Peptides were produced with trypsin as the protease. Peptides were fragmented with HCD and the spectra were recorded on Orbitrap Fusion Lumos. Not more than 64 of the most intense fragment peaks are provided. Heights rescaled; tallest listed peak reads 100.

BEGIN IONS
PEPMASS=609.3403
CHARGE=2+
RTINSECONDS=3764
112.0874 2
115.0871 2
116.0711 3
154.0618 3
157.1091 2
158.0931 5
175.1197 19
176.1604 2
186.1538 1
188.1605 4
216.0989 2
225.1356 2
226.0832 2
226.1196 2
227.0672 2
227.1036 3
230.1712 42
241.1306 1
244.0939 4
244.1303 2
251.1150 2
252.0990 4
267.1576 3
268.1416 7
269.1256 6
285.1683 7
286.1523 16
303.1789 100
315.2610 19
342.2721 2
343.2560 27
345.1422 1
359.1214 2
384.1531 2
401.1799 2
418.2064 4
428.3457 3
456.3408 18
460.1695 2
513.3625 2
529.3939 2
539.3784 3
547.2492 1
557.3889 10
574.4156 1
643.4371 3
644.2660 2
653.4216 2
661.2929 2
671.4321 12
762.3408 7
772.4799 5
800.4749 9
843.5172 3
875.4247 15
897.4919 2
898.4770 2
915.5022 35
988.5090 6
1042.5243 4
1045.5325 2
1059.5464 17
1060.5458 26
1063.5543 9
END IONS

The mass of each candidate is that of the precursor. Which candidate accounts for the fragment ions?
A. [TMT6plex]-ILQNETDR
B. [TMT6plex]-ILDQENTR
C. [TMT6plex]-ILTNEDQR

(C)
How many b and y ions does each candidate match? 5 for A, 5 for B and 13 for C.

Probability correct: 99%
Fragment assignments: 175.1197: y1+ +R, 303.1789: y2+ +Q, 418.2064: y3+ +D, 547.2492: y4+ +E, 661.2929: y5+ +N, 762.3408: y6+ +T, 875.4247: y7+ +L, 343.2560: b1+ +[TMT6plex]-I, 456.3408: b2+ +L, 557.3889: b3+ +T, 671.4321: b4+ +N, 800.4749: b5+ +E, 915.5022: b6+ +D, 157.1091: y1-H2O+, 158.0931: y1-NH3+, 285.1683: y2-H2O+, 286.1523: y2-NH3+, 401.1799: y3-NH3+, 644.2660: y5-NH3+, 539.3784: b3-H2O+, 653.4216: b4-H2O+, 897.4919: b6-H2O+, 898.4770: b6-NH3+, 315.2610: a1+, 428.3457: a2+, 529.3939: a3+, 643.4371: a4+, 772.4799: a5+, 216.0989: internal TN, 226.0832: internal NE-H2O, 244.0939: internal NE, 345.1422: internal TNE, 359.1214: internal NED, 460.1695: internal TNED, 112.0874: Imm-R-NH3, 230.1712: tag ion